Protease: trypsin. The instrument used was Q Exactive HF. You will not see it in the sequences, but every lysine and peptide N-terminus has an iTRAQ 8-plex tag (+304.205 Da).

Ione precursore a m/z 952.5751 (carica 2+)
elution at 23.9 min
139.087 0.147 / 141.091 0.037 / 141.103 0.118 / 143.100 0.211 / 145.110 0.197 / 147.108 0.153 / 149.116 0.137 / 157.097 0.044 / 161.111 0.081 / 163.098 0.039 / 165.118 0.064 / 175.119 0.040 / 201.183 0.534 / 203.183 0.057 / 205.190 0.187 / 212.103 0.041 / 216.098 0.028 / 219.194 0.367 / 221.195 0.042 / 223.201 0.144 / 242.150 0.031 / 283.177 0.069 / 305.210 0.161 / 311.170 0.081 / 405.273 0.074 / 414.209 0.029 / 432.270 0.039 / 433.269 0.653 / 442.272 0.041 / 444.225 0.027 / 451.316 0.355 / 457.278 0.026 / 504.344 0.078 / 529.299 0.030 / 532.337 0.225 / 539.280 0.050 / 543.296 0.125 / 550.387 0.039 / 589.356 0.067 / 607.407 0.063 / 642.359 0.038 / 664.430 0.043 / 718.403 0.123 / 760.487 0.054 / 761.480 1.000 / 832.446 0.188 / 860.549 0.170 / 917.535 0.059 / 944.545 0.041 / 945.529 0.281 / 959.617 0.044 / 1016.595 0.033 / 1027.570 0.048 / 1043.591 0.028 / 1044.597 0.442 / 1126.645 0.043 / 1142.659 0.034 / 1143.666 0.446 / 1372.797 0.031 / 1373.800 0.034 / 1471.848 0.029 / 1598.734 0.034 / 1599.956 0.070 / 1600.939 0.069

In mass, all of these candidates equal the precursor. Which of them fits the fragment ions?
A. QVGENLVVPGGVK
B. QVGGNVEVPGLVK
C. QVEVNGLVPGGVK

A, sequence QVGENLVVPGGVK. b and y ions matched in the spectrum: 16 for A, 6 for B and 11 for C.

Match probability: 99%
Ion assignments:
451.316 → y1
550.387 → y2
607.407 → y3
664.430 → y4
761.480 → y5
860.549 → y6
959.617 → y7
1372.797 → y11
433.269 → b1
532.337 → b2
589.356 → b3
718.403 → b4
832.446 → b5
945.529 → b6
1044.597 → b7
1143.666 → b8
1027.570 → b7-NH3
1126.645 → b8-NH3
405.273 → a1
504.344 → a2
917.535 → a6
157.097 → int VG
212.103 → int PGG
311.170 → int VPGG
305.210 → whole tag
1373.800 → y11 isotope